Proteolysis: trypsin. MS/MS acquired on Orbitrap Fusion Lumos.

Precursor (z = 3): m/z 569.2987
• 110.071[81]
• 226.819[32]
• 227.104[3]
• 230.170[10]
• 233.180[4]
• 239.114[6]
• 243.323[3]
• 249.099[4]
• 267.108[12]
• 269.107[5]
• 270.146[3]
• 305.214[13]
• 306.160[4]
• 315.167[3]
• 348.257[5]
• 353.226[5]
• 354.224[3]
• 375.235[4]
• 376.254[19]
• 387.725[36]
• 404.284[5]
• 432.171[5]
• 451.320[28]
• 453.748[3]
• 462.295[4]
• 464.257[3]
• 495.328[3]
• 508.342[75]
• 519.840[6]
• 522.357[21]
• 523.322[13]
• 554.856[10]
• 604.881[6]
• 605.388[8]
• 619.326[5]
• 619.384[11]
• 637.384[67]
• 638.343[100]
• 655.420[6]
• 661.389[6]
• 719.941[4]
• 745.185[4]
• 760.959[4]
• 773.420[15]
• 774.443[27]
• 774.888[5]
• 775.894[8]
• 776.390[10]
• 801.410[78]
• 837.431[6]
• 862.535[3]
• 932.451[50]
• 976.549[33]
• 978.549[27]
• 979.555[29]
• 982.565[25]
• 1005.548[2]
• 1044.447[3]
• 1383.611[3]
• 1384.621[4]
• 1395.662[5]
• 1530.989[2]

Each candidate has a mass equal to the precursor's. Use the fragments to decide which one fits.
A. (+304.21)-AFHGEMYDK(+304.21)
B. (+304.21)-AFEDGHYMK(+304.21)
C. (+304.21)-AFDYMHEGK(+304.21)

C, which is (+304.21)-AFDYMHEGK(+304.21).

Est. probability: 99%
Annotation: 110.071 = imm H | 239.114 = HE-28 internal | 249.099 = HE-18 internal | 267.108 = HE internal | 269.107 = MH internal | 305.214 = whole tag | 348.257 = a1 | 376.254 = b1 | 387.725 = y4^2 | 432.171 = YMH internal | 451.320 = y1 | 495.328 = a2 | 508.342 = y2 | 523.322 = b2 | 637.384 = y3 | 638.343 = b3 | 773.420 = a4 | 774.443 = y4 | 801.410 = b4 | 932.451 = b5